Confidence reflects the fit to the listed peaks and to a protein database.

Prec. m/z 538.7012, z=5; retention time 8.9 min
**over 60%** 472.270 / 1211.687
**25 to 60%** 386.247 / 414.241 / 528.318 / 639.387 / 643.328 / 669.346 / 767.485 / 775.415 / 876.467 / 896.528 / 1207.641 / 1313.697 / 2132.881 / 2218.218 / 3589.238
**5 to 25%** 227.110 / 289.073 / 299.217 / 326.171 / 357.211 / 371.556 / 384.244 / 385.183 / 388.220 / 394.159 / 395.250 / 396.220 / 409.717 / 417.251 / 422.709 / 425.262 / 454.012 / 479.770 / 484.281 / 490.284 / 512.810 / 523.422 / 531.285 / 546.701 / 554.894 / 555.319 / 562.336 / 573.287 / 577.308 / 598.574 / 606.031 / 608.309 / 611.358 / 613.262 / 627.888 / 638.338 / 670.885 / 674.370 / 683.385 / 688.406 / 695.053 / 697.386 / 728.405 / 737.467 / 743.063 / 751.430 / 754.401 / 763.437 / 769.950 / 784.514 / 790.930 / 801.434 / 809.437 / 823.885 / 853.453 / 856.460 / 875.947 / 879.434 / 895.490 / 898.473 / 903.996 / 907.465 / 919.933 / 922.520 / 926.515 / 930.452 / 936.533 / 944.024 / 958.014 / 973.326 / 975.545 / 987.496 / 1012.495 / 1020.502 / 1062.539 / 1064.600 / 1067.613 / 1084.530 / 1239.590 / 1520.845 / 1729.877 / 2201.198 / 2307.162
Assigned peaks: y4 472.270 | y6 674.370 | y7 775.415 | y7^2+ 388.220 | y8 876.467 | b4 414.241 | b6 639.387 | b7 767.485 | b7^2+ 384.244 | b9^2+ 512.810 | b14^2+ 769.950 | b17^2+ 958.014 | b20 2218.218 | y3-18 357.211 | y5-18 555.319 | b14-18 1520.845 | b20-17 2201.198 | a3 299.217 | a4 386.247 | int PEV 326.171
Best match: RVASPKKKESVEKAM(ox)KTTTTPEVK
Reliability: fairly confident, 90%
Mods: oxidation on M15 | Formula: C115H205N33O38S | Monoisotopic mass: 2688.4844 Da | Mass error: -5.5 ppm | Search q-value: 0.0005 | Protein match: Microtubule-associated protein 1B (Map1b, P15205) | Position in protein: 2279-2302 | Precursor neutral mass: 2688.470 Da | Order not fixed by the main ion series: R1-S4, P5-K6, K8-E9, S10-A14, M15-K16, P21-K24

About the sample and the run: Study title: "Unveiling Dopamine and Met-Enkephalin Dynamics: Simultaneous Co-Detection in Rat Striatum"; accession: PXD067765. The sample under study is from Rattus norvegicus. Sample conditions: material: striatal slice releasate; extract: C18 microbead capture. Keep in mind that nobody digested this sample with a protease before measuring it. The instrument was timsTOF Pro 2.